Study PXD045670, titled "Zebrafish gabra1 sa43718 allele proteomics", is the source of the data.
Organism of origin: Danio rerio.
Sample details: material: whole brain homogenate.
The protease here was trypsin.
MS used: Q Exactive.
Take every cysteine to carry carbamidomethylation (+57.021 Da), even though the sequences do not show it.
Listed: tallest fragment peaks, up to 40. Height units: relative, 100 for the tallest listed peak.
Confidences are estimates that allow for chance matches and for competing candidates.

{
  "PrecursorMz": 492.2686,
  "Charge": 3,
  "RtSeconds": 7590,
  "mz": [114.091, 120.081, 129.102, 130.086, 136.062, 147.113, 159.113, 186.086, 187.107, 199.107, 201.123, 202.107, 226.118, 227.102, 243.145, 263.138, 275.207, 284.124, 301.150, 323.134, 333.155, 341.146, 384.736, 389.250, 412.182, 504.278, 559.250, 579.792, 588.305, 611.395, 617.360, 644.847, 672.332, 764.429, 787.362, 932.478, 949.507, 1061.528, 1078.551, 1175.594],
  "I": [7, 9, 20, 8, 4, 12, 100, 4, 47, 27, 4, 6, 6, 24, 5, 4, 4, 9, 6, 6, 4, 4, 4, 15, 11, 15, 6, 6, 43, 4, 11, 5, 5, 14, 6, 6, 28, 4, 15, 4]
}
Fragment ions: 120.081 [imm F], 129.102 [y1-H2O], 130.086 [y1-NH3], 147.113 [y1], 159.113 [a2], 186.086 [internal GQ], 187.107 [b2], 199.107 [internal PE-CO], 227.102 [internal PE], 243.145 [internal NK], 275.207 [y2], 284.124 [internal PEG], 333.155 [internal GQF], 389.250 [y3], 412.182 [internal PEGQ], 504.278 [y4], 559.250 [internal PEGQF], 579.792 [y10-NH3++], 588.305 [y10++], 617.360 [y5], 644.847 [y11++], 672.332 [internal PEGQFI], 764.429 [y6], 932.478 [y8-NH3], 949.507 [y8], 1061.528 [y9-NH3], 1078.551 [y9], 1175.594 [y10]
Proposed sequence: SVIPEGQFIDNKK (secure)
Bond coverage: 10 of 12 | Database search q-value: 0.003 | Observed mass: 1473.784 Da